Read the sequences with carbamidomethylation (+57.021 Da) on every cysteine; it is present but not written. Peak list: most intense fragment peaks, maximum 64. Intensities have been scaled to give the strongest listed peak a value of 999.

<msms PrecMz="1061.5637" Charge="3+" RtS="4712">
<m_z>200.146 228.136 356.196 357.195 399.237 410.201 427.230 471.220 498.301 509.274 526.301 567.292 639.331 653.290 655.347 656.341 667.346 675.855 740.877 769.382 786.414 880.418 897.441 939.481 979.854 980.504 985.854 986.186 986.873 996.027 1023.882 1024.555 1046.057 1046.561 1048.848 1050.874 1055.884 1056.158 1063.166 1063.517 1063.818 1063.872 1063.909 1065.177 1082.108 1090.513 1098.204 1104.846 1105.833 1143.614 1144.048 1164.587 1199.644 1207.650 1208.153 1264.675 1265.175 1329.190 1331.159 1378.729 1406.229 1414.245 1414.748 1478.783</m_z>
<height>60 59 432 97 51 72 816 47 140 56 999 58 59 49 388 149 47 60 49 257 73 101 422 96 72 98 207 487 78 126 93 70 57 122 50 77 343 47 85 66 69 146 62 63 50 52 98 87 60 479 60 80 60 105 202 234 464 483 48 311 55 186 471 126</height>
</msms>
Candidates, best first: {"NIKAVENQPVVLSAQIEGKPQPQFSWFK": "highly likely"}
Modifications: none; Calculated mass: 3181.6924 Da; Backbone bonds with an ion: 11 of 27
Ion assignments:
y23^2: 1329.190
y20^2: 1143.614
y25^2 isotope: 1414.748
y22^2 isotope: 1265.175
precursor-17^3: 1055.884
y24^2: 1378.729
y22^2: 1264.675
y21^2 isotope: 1208.153
y25^2: 1414.245
y17^2: 996.027
y21^2: 1207.650
y7: 939.481
y9: 1164.587
b2: 228.136
y4: 567.292
VENQ internal: 471.220

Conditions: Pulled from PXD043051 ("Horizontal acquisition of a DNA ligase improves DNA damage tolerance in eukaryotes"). The specimen is from Adineta vaga. Experimental condition: material: whole animal soluble protein extract. enzyme=trypsin. What were the spectra measured on? timsTOF Pro.